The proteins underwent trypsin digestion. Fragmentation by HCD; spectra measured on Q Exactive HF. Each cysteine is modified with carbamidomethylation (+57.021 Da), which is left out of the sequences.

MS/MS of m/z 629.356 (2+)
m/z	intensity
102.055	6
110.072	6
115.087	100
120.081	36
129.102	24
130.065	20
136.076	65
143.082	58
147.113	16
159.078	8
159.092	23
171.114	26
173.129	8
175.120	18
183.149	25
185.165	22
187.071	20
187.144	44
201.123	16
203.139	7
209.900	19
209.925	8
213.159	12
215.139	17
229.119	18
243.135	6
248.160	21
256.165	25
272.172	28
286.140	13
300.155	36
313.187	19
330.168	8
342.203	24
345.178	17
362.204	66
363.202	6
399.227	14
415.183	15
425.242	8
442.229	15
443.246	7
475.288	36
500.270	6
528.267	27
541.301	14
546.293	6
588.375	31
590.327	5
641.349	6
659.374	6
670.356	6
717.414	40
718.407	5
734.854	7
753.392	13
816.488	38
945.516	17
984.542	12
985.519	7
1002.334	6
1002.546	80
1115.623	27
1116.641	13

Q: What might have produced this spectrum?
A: [+43.0058]-VIGEVELINTK - high, 85%

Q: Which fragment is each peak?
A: Imm-E (102.055); a1 (115.087); y1-H2O (129.102); b1 (143.082); y1 (147.113); GE-CO internal (159.078); IG internal (171.114); GE internal (187.071); EV-CO internal (201.123); EL-CO internal (215.139); EV internal (229.119); EL internal (243.135); y2 (248.160); b2 (256.165); GEV internal (286.140); IGE internal (300.155); b3 (313.187); VEL internal (342.203); y3-NH3 (345.178); y3 (362.204); IGEV internal (399.227); GEVE internal (415.183); b4 (442.229); y4 (475.288); b5 (541.301); y5 (588.375); y6 (717.414); y7 (816.488); y8 (945.516); y9-H2O (984.542); y9-NH3 (985.519); y9 (1002.546); y10 (1115.623)